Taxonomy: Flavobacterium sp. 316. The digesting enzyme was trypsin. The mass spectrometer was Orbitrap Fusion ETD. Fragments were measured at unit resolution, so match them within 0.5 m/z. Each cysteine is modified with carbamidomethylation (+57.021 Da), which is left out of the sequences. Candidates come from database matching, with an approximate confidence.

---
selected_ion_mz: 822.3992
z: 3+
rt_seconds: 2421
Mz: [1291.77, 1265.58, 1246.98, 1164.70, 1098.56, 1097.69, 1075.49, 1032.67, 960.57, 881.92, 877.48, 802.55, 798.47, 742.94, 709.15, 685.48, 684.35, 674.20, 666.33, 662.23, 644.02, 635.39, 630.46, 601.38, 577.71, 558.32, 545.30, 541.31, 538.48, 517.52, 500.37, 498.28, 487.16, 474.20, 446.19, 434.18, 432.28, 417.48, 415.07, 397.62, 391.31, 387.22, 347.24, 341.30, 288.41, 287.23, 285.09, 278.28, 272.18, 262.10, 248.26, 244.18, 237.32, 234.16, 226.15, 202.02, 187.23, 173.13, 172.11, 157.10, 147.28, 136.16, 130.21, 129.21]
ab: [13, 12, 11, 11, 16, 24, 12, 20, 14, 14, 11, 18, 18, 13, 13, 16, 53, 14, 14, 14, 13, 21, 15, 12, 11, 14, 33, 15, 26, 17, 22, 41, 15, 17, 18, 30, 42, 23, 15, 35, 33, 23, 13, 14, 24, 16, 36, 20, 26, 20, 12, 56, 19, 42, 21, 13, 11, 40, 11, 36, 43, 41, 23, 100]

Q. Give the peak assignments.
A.
ion	m/z
y1	147.28
y2	234.16
y4	498.28
y6	684.35
y8	960.57
y9	1075.49
y9^2+	538.48
y19^2+	1097.69
b2	173.13
b3	272.18
b4	387.22
b6	558.32
y1-18	129.21
b6-17	541.31
a3	244.18
imm Y	136.16
y6 13C	685.48

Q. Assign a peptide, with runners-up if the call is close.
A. DGVDGNFDIKNKSDYISVTYSK
Reliability: very high, 99%
Next best: none

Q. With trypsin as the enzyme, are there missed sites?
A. Number missed: 2, directly after K10 and K12.